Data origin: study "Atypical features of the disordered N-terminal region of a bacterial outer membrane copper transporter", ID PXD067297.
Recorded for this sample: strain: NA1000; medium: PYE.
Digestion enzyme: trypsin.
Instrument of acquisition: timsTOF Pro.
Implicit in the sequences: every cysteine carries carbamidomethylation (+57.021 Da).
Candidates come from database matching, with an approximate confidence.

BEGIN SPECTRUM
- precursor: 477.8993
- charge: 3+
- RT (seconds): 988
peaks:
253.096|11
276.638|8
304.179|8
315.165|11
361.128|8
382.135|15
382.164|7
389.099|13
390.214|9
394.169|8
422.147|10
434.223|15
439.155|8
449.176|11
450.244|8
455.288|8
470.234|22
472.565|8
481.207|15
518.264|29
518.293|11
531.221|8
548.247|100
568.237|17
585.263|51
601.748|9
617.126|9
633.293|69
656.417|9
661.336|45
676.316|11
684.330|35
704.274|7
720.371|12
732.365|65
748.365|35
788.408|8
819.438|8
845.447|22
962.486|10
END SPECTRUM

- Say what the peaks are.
  - 304.179: b2
- 315.165: y3-H2O
- 382.135: int. DHE
- 439.155: int. DHEG
- 470.234: y4
- 481.207: int. VDHE
- 531.221: b4-NH3
- 548.247: b4
- 568.237: y5-NH3
- 585.263: y5
- 661.336: b5
- 684.330: y6
- 720.371: a6
- 748.365: b6

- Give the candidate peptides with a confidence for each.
  RFEDLSVDHEGK
Confidence: 0.99

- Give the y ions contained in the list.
  y4, y5 and y6.